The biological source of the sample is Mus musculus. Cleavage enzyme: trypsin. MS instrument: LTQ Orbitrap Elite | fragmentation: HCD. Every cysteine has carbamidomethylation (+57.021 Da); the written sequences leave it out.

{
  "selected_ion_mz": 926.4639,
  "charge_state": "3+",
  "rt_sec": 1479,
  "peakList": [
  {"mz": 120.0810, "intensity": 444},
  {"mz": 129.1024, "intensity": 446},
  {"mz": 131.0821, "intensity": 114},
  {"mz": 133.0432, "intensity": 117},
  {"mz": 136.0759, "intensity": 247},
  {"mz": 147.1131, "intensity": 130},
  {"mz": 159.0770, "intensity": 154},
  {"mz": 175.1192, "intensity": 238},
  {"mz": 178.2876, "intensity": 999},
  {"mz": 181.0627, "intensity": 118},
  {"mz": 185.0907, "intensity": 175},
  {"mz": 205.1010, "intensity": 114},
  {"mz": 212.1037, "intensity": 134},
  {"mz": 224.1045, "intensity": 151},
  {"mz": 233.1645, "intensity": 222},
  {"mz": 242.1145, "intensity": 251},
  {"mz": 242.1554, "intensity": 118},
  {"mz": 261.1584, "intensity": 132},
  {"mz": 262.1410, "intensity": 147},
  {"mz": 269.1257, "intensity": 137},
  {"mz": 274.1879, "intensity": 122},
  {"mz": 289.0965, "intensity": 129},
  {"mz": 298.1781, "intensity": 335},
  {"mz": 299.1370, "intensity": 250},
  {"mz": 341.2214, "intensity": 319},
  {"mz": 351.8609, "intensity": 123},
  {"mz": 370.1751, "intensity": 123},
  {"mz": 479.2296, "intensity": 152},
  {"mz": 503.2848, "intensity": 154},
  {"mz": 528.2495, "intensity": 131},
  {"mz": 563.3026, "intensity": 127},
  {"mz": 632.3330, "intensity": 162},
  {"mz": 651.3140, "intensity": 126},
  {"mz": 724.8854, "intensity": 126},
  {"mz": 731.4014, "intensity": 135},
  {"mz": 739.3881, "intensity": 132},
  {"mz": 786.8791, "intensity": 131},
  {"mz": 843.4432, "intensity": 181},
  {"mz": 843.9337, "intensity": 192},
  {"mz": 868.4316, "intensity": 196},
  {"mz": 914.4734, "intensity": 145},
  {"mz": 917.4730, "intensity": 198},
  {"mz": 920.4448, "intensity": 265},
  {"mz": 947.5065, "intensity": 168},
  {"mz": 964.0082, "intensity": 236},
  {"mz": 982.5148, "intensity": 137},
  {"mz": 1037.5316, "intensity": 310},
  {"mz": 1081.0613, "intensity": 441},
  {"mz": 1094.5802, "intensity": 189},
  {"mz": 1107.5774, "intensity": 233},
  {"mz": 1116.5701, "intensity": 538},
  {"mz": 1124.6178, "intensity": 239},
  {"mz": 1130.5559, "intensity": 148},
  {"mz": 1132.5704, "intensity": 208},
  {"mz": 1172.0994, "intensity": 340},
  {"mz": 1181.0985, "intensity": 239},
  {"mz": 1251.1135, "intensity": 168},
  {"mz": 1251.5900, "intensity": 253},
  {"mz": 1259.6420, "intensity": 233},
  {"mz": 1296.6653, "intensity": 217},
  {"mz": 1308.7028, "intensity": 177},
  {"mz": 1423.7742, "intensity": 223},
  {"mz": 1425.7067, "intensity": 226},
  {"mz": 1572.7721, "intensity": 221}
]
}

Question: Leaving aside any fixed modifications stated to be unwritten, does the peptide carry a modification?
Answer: No, nothing to report.

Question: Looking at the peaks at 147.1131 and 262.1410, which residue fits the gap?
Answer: Observed difference: 115.0279. Matching residue: aspartate (D). Residue mass: 115.0269.

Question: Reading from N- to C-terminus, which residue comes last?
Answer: Lysine, written K.

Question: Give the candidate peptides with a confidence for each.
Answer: GTTGTQASFLQLFEGDHQKVEQLDK
How sure: 99%

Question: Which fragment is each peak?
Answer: 147.1131 [y1+], 262.1410 [y2+], 503.2848 [y4+], 632.3330 [y5+], 731.4014 [y6+], 1124.6178 [y9+], 1296.6653 [y11+], 1425.7067 [y12+], 1572.7721 [y13+], 786.8791 [y13++], 843.4432 [y14++], 964.0082 [y16++], 1037.5316 [y17++], 1081.0613 [y18++], 1116.5701 [y19++], 1259.6420 [y22++], 159.0770 [b2+], 129.1024 [y1-H2O+], 1107.5774 [y9-NH3+], 1172.0994 [y20-NH3++], 1251.1135 [y22-NH3++], 242.1145 [b3-H2O+], 299.1370 [b4-H2O+], 528.2495 [b6-H2O+], 131.0821 [a2+], 920.4448 [precursor-H2O+++], 120.0810 [immonium F]